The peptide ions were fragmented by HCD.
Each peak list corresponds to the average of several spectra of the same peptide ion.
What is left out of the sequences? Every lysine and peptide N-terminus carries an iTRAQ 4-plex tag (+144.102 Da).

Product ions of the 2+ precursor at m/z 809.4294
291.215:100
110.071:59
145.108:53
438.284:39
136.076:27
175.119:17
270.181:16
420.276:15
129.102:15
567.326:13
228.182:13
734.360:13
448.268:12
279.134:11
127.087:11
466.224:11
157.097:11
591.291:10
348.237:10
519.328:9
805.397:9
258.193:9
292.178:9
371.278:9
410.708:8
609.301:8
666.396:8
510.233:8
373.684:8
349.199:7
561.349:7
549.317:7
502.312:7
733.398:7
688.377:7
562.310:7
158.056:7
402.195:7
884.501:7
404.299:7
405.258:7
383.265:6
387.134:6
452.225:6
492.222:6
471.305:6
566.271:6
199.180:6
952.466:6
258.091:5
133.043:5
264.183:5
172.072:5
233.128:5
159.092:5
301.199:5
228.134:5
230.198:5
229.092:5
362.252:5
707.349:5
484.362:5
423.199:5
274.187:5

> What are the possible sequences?
FGVNGDAFVEFK
Match confidence: secure

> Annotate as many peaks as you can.
ion	m/z
y1	291.22
cleaved tag	145.11
y2	438.28
a3	420.28
y3	567.33
b6	734.36
b3	448.27
b7	805.40
b1	292.18
y4	666.40
b2	349.20
y3-H2O	549.32
b4	562.31
y6	884.50
b8	952.47
a1	264.18
y1-NH3	274.19

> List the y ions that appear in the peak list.
y1, y2, y3, y4 and y6.